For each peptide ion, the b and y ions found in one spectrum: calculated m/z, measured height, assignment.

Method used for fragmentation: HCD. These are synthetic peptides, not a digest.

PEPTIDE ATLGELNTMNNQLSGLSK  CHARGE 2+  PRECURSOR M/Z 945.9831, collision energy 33
147.113, 17 <y1>
173.092, 21 <b2>
234.145, 72 <y2>
286.176, 5 <b3>
343.198, 24 <b4>
347.229, 13 <y3>
404.250, 55 <y4>
472.240, 31 <b5>
491.282, 100 <y5>
585.324, 13 <b6>
604.366, 49 <y6>
653.825, 2 <y12++>
699.367, 8 <b7>
710.367, 6 <y13++>
732.425, 18 <y7>
800.415, 7 <b8>
846.468, 35 <y8>
859.941, 3 <y16++>
931.455, 2 <b9>
960.511, 71 <y9>
1045.498, 2 <b10>
1091.551, 57 <y10>
1159.541, 3 <b11>
1192.599, 62 <y11>
1287.600, 3 <b12>
1306.642, 91 <y12>
1419.726, 42 <y13>
1548.769, 10 <y14>
1605.790, 19 <y15>
1718.874, 3 <y16>

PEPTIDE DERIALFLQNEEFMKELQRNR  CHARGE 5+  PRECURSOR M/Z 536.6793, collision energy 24
293.153, 9 <b5++>
349.695, 10 <b6++>
408.228, 4 <y6++>
423.229, 11 <b7++>
450.903, 3 <y10+++>
479.771, 6 <b8++>
514.262, 6 <b4>
531.932, 41 <y12+++>
537.795, 3 <y8++>
574.618, 96 <y13+++>
585.299, 47 <b5>
611.330, 5 <y9++>
612.312, 100 <y14+++>
661.335, 49 <y15+++>
675.851, 12 <y10++>
698.383, 70 <b6>
699.030, 6 <y16+++>
740.372, 9 <y11++>
797.394, 36 <y12++>
845.452, 54 <b7>
861.423, 22 <y13++>
917.965, 6 <y14++>
958.536, 6 <b8>
991.499, 3 <y15++>

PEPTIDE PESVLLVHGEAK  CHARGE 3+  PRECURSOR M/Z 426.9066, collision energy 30
147.113, 100 <y1>
218.150, 37 <y2>
227.103, 57 <b2>
271.140, 65 <y5++>
314.135, 33 <b3>
404.214, 46 <y4>
413.203, 22 <b4>
433.758, 31 <y8++>
526.287, 40 <b5>
526.809, 15 <y10++>
531.285, 13 <b10++>
541.273, 83 <y5>
591.330, 24 <y11++>
639.371, 23 <b6>
640.341, 58 <y6>
753.425, 48 <y7>
866.509, 49 <y8>

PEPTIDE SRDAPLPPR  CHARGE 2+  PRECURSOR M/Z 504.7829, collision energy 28
175.119, 100 <y1>
272.172, 29 <y2>
359.167, 43 <b3>
369.224, 40 <y3>
579.361, 32 <y5>
640.341, 66 <b6>
650.398, 43 <y6>
765.425, 53 <y7>

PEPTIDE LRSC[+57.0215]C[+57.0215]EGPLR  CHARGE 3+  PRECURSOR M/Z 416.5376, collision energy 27
175.119, 17 <y1>
193.132, 10 <y3++>
221.642, 6 <y4++>
259.131, 4 <b4++>
270.192, 8 <b2>
288.203, 8 <y2>
339.147, 4 <b5++>
357.224, 4 <b3>
366.179, 2 <y6++>
385.256, 42 <y3>
403.668, 3 <b6++>
432.179, 1 <b7++>
442.277, 100 <y4>
446.194, 1 <y7++>
517.255, 34 <b4>
567.761, 7 <y9++>
571.320, 28 <y5>
677.286, 19 <b5>
731.350, 6 <y6>
806.328, 4 <b6>
863.350, 4 <b7>

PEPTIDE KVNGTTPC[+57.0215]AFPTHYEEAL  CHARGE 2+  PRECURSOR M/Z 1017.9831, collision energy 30
132.102, 14 <y1>
228.171, 20 <b2>
342.214, 16 <b3>
601.330, 43 <b6>
706.343, 69 <b13++>
761.346, 34 <y6>
787.875, 44 <b14++>
852.396, 80 <b15++>
916.917, 100 <b16++>
929.451, 25 <b9>
952.436, 73 <b17++>
959.447, 76 <y8>
1076.519, 81 <b10>
1106.515, 24 <y9>
1274.620, 24 <b12>
1434.636, 27 <y12>

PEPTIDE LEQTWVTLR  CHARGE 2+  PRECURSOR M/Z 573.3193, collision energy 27
175.119, 11 <y1>
243.134, 68 <b2>
288.203, 11 <y2>
337.703, 5 <y5++>
371.193, 22 <b3>
388.227, 2 <y6++>
389.251, 60 <y3>
452.256, 19 <y7++>
472.240, 11 <b4>
488.319, 65 <y4>
516.777, 3 <y8++>
658.320, 4 <b5>
674.398, 68 <y5>
775.446, 83 <y6>
858.436, 1 <b7>
903.505, 100 <y7>
1032.547, 15 <y8>

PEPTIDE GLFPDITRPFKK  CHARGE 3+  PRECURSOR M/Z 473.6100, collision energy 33
147.113, 11 <y1>
171.113, 13 <b2>
275.208, 3 <y2>
318.181, 2 <b3>
388.742, 1 <y6++>
445.285, 8 <y7++>
502.798, 11 <y8++>
519.329, 4 <y4>
551.324, 100 <y9++>
624.859, 32 <y10++>
675.430, 2 <y5>
776.478, 11 <y6>
889.562, 10 <y7>
1004.589, 17 <y8>
1101.641, 3 <y9>

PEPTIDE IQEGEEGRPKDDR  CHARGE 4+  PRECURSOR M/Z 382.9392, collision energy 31
175.119, 43 <y1>
242.150, 19 <b2>
281.819, 6 <y7+++>
290.146, 89 <y2>
315.664, 12 <y5++>
324.833, 4 <y8+++>
386.855, 13 <y10+++>
393.714, 4 <y6++>
405.173, 12 <y3>
422.225, 90 <y7++>
486.746, 100 <y8++>
533.268, 14 <y4>
551.268, 21 <y9++>
579.779, 91 <y10++>
630.321, 19 <y5>
644.300, 12 <y11++>

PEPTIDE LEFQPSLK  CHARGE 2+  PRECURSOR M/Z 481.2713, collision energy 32
147.113, 12 <y1>
243.134, 55 <b2>
260.197, 6 <y2>
347.229, 4 <y3>
360.208, 2 <y6++>
390.202, 3 <b3>
444.282, 100 <y4>
518.261, 1 <b4>
572.340, 6 <y5>
719.409, 77 <y6>
848.451, 30 <y7>

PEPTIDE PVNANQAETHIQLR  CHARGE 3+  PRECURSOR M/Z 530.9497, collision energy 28
175.119, 9 <y1>
197.128, 29 <b2>
288.203, 4 <y2>
311.171, 8 <b3>
333.706, 4 <y5++>
382.208, 4 <b4>
384.230, 10 <y6++>
448.751, 2 <y7++>
484.270, 4 <y8++>
496.251, 3 <b5>
529.346, 9 <y4>
531.752, 29 <b10++>
548.299, 3 <y9++>
588.294, 5 <b11++>
605.320, 15 <y10++>
624.310, 4 <b6>
640.839, 20 <y11++>
652.323, 6 <b12++>
666.405, 6 <y5>
695.347, 7 <b7>
697.860, 100 <y12++>
747.395, 29 <y13++>
767.452, 8 <y6>
896.495, 7 <y7>
967.532, 6 <y8>
1095.591, 3 <y9>

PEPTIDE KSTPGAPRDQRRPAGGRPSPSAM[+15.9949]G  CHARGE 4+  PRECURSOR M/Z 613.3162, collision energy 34
216.134, 6 <b2>
223.075, 4 <y2>
317.182, 4 <b3>
450.916, 2 <b12+++>
455.741, 4 <b9++>
514.264, 43 <y15+++>
550.761, 2 <y12++>
597.821, 48 <b11++>
628.812, 3 <y13++>
679.677, 6 <y20+++>
690.707, 24 <b20+++>
712.028, 66 <y21+++>
719.718, 5 <b21+++>
745.710, 41 <y22+++>
770.892, 6 <y15++>
774.721, 100 <y23+++>
910.474, 9 <b9>

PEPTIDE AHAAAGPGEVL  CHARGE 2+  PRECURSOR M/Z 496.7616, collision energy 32
132.102, 17 <y1>
209.103, 9 <b2>
231.170, 24 <y2>
280.140, 12 <b3>
288.648, 6 <b7++>
317.159, 9 <b8++>
351.178, 17 <b4>
381.680, 10 <b9++>
422.215, 28 <b5>
431.214, 1 <b10++>
479.236, 55 <b6>
514.287, 1 <y5>
571.309, 1 <y6>
576.289, 2 <b7>
633.310, 30 <b8>
762.353, 100 <b9>
861.421, 11 <b10>